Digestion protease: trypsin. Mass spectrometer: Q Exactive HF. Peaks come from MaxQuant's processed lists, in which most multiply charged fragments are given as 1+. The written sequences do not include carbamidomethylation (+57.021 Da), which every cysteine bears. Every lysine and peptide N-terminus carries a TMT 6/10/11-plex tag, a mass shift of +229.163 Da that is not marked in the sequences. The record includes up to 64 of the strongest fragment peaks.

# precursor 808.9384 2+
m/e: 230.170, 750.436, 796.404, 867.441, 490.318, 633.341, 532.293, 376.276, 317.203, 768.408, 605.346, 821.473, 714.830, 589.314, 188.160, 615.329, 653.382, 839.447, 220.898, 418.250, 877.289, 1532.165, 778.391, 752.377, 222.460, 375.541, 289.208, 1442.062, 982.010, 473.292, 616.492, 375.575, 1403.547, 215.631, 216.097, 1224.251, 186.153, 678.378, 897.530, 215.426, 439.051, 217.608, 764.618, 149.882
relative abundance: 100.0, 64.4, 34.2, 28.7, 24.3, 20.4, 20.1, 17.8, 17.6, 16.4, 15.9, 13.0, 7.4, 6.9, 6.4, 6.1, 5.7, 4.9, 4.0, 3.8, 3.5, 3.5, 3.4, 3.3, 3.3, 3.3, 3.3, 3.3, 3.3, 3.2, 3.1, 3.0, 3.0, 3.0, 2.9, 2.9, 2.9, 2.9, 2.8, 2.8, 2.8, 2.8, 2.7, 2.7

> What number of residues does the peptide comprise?
A total of 10 residues.

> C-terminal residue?
Lysine, i.e. K.

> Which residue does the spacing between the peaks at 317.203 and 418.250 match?
The spacing of 101.047 matches threonine (T), whose residue mass is 101.048.

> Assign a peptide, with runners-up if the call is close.
STNTYAPYNK
ID confidence: firm, 99%

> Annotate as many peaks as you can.
216.097: int. TN; 230.170: intact tag; 289.208: a1; 317.203: b1; 376.276: y1; 418.250: b2; 473.292: y2-NH3; 490.318: y2; 532.293: b3; 605.346: a4; 615.329: b4-H2O; 633.341: b4; 653.382: y3; 750.436: y4; 768.408: a5; 778.391: b5-H2O; 796.404: b5; 821.473: y5; 839.447: a6; 867.441: b6

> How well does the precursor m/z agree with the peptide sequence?
Calculated m/z: 808.9379; error: +0.7 ppm.

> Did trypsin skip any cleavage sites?
No site was missed.

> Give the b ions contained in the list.
b1, b2, b3, b4, b5 and b6.